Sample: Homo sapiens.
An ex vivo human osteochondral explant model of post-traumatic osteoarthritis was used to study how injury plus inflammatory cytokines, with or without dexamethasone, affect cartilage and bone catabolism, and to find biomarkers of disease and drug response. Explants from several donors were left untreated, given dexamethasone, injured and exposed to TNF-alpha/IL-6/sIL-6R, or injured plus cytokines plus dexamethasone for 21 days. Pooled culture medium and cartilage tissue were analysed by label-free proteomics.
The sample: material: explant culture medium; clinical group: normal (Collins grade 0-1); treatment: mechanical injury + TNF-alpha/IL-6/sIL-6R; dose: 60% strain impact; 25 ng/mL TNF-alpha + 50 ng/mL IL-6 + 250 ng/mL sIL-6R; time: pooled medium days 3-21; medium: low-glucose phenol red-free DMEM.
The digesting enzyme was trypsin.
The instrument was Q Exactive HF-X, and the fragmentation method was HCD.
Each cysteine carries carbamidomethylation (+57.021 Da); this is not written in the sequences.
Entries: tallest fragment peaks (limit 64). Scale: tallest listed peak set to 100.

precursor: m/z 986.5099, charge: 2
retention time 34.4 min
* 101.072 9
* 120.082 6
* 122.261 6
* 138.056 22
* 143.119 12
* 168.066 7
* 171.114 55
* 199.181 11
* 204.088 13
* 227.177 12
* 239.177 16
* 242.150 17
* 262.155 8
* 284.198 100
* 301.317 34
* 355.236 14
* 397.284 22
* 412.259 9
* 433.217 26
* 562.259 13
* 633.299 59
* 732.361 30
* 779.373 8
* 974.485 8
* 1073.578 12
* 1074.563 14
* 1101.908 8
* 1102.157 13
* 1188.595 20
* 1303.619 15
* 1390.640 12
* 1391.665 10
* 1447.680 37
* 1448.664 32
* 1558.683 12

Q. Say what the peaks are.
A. 262.16 y2; 433.22 y4; 562.26 y5; 633.30 y6; 732.36 y7; 974.49 y9; 1073.58 y10; 1188.60 y11; 1303.62 y12; 1390.64 y13; 1447.68 y14; 171.11 b2; 284.20 b3; 397.28 b4; 1558.68 y15-NH3; 779.37 y15-H2O^2; 143.12 a2; 199.18 internal-IL-CO; 227.18 internal-IL; 242.15 internal-LQ; 355.24 internal-ILQ; 412.26 internal-ILQG; 101.07 immonium Q

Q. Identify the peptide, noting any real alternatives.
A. AVILQGSN[Deamidated]DVELVAEGNSR - near certain

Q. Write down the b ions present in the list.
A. b2, b3 and b4.

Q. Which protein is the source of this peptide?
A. Collagen alpha-2(I) chain (COL1A2, P08123), residues 1289 to 1307.